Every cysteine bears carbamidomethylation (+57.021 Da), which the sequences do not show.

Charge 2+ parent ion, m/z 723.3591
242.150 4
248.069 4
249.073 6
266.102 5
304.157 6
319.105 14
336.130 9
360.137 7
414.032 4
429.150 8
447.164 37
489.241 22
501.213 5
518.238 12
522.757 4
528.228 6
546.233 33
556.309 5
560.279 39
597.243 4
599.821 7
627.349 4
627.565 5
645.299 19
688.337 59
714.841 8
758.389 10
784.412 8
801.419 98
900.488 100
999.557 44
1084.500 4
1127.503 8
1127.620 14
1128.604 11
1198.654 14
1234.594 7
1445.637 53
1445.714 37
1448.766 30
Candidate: SCAQVVLQAANER - secure, 99%
Modifications: only the fixed ones
Elemental formula: C58H100N20O21S
Calculated monoisotopic mass: 1444.7093 Da
Intensity explained: 77%
Bond coverage: 9 of 12
Cleavage: one end was not made by the enzyme
Ions assigned: y2+ +ER = 304.157; y4+ +AN = 489.241; y5+ +A = 560.279; y6+ +Q = 688.337; y7+ +L = 801.419; y8+ +V = 900.488; y9+ +V = 999.557; y10+ +Q = 1127.620; y11+ +A = 1198.654; y11++ = 599.821; b2+ +SC = 248.069; b3+ +A = 319.105; b4+ +Q = 447.164; b5+ +V = 546.233; b6+ +V = 645.299; b7+ +L = 758.389; b4-H2O+ = 429.150; b5-H2O+ = 528.228; a5+ = 518.238; p-NH3++ = 714.841; p+ = 1445.714; int LQ = 242.150

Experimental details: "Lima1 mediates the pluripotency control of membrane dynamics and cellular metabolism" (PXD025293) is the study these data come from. This one is from Mus musculus. The sample: treatment: proximity-dependent biotinylation of Lima1 interactors; extract: anti-biotin antibody enrichment of biotinylated peptides. Peptides were generated by digestion with trypsin. Acquired on timsTOF Pro. The peak lists were processed by MaxQuant, which moves fragments of known charge to their 1+ m/z.